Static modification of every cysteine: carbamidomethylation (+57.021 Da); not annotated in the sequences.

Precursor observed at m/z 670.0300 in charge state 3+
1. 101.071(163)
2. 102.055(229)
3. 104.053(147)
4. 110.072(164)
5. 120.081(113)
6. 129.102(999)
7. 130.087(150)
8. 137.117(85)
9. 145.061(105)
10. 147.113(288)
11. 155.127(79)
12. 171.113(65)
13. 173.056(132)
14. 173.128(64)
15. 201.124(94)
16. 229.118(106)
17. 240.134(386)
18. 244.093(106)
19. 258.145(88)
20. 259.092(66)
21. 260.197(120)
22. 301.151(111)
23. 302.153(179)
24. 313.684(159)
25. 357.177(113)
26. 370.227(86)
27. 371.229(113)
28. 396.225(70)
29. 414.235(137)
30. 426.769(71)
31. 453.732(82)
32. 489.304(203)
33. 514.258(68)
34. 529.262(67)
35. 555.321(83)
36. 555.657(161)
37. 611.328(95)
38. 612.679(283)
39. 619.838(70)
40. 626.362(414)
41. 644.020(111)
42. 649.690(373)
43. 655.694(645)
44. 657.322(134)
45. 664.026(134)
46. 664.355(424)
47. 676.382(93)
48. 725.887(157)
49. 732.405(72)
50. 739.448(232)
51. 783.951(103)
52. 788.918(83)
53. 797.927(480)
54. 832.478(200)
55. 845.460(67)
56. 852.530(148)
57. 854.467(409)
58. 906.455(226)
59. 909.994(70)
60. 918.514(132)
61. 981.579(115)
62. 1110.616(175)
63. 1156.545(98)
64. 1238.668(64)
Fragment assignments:
y1 +K 147.11
y2 +L 260.20
y4 +TQ 489.30
y5 +H 626.36
y5^2 313.68
y6 +L 739.45
y6^2 370.23
y7 +L 852.53
y7^2 426.77
y8 +E 981.58
y9 +E 1110.62
y10 +Q 1238.67
y10^2 619.84
y11^2 +L 676.38
y13^2 +DQ 797.93
y14^2 +I 854.47
y15^2 +K 918.51
y15^3 612.68
b1 +(carb)-E 173.06
b2 +K 301.15
b3 +I 414.24
b4 +D 529.26
b5 +Q 657.32
b8^2 +LQE 514.26
b9 +E 1156.55
y1-H2O 129.10
y1-NH3 130.09
y3-NH3 371.23
y10-NH3^2 611.33
y13-H2O^2 788.92
y14-H2O^2 845.46
y15-NH3^2 909.99
b3-H2O 396.23
a1 145.06
prec-H2O^3 664.03
prec-NH3^3 664.36
internal ID-CO 201.12
internal ID 229.12
internal DQ 244.09
internal EE 259.09
internal IDQ 357.18
Imm-Q 101.07
Imm-E 102.06
Imm-H 110.07
Peptide matches:
  (carb)-EKIDQLQEELLHTQLK	almost certain, 99%
Molecular formula: C87H146N24O30 | Calculated monoisotopic mass: 2007.0637 Da | Explained intensity: 69% | Taxon: Homo sapiens | Measured neutral mass: 2007.068 Da

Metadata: This sample is of Homo sapiens origin. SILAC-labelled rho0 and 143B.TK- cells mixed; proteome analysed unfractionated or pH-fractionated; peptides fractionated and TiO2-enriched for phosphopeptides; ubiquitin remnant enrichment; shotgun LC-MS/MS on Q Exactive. Sample conditions: material: cells; strain: 143B.TK- and its rho0 derivative (mixed); method: SILAC labelling, Q Exactive; silac mix: rho0 cells versus parental 143B.TK- cells. Proteins were proteolysed with trypsin. Which fragmentation method? HCD.